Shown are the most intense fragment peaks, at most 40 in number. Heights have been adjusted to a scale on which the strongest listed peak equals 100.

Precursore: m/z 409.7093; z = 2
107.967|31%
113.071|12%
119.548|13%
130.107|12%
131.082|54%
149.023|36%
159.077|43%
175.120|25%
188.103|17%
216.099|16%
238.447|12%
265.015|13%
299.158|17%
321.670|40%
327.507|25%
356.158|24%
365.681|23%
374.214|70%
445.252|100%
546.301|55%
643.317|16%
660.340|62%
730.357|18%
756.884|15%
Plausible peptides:
1) ASNTAAQR, probability 0.99
Modified residues: none
Molecular formula: C31H55N13O13
Calculated monoisotopic mass: 817.4042 Da
Precursor error: -0.2 ppm
Bonds covered: 5 of 7
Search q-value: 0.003
Annotation:
m/z 175.120: y1
m/z 374.214: y3
m/z 445.252: y4
m/z 546.301: y5
m/z 660.340: y6
m/z 159.077: b2
m/z 643.317: y6-NH3
m/z 321.670: y6-H2O²⁺
m/z 730.357: y7-NH3
m/z 365.681: y7-NH3²⁺
m/z 356.158: b4-H2O
m/z 131.082: a2
m/z 188.103: int NT-CO
m/z 216.099: int NT

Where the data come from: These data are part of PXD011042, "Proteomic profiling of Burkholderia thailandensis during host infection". The study's record names Homo sapiens and Burkholderia thailandensis. enzyme=trypsin. Acquisition instrument: Q Exactive.